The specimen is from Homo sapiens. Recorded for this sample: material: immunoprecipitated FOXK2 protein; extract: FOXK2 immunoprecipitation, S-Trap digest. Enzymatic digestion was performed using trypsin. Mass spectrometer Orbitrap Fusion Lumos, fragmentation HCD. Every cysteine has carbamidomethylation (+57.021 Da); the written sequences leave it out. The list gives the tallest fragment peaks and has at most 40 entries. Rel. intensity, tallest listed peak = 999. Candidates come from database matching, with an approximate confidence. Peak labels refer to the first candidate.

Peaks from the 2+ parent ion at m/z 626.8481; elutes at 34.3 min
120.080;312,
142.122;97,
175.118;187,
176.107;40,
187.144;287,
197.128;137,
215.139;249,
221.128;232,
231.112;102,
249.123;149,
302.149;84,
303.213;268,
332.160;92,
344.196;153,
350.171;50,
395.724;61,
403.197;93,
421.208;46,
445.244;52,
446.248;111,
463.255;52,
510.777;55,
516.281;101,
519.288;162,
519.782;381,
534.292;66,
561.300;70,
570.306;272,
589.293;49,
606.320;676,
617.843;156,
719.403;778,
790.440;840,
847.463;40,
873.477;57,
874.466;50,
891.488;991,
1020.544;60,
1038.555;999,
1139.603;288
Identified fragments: {"120.080": "immonium F", "175.118": "y1", "187.144": "a2", "197.128": "b2-H2O", "215.139": "b2", "221.128": "internal TF-CO", "231.112": "internal TF-H2O", "249.123": "internal TF", "303.213": "y2", "332.160": "internal TFT-H2O", "344.196": "b3-H2O", "350.171": "internal TFT", "395.724": "y7 2+", "421.208": "internal TFTA", "445.244": "b4-H2O", "446.248": "y8 2+", "463.255": "b4", "510.777": "y9-H2O 2+", "516.281": "b5-H2O", "519.288": "y4", "519.782": "y9 2+", "534.292": "b5", "561.300": "y10-H2O 2+", "570.306": "y10 2+", "589.293": "y5-NH3", "606.320": "y5", "617.843": "precursor-H2O 2+", "719.403": "y6", "790.440": "y7", "873.477": "y8-H2O", "874.466": "y8-NH3", "891.488": "y8", "1020.544": "y9-H2O", "1038.555": "y9", "1139.603": "y10"}
Putative peptide: ITFTALSSEKR - almost certain, 99%
Mods: none
Formula: C55H93N15O18
Calculated monoisotopic mass: 1251.6823 Da
Error: -0.5 ppm
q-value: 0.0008
From protein: Forkhead box protein K2 (FOXK2, Q01167)
Residues: 152-162
Taxon: Homo sapiens
Neutral mass: 1251.682 Da
Stretches of unproven order: S8-E9